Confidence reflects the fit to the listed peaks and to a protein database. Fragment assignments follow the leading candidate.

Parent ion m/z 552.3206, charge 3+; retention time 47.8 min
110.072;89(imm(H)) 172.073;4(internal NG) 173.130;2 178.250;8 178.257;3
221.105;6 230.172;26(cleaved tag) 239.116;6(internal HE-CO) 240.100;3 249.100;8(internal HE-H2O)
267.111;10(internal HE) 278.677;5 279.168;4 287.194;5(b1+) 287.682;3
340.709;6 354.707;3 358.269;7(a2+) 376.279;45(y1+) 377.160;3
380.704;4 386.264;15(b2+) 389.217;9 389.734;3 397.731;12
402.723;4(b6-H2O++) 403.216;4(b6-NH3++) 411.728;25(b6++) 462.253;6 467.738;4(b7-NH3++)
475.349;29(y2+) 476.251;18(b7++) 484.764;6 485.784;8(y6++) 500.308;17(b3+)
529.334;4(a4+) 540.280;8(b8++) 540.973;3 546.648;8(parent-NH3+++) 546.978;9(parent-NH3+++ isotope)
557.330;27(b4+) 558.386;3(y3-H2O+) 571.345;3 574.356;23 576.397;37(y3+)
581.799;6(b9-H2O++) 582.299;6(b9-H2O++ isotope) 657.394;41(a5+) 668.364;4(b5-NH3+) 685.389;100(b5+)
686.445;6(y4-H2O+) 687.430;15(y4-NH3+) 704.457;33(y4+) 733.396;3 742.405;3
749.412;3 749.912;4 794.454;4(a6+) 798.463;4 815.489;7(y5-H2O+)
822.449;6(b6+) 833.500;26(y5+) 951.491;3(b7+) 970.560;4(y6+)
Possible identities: {"[+229.1629]-GVNGQHEQTVK[+229.1629]": 0.99}
Calculated mass: 1653.9204 Da
Mass error: +11.8 ppm
Bond coverage: 10 of 10
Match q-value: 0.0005
Order taken from the database: none

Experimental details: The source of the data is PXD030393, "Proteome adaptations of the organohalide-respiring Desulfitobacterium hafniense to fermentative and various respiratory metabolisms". Organism: Desulfitobacterium hafniense DCB-2. Sample details: strain: DCB-2; material: cells; extract: OFF-Gel peptide fraction; fraction: 09. The protease used was trypsin. For these measurements the instrument was Orbitrap Fusion Lumos and fragmentation was done by HCD.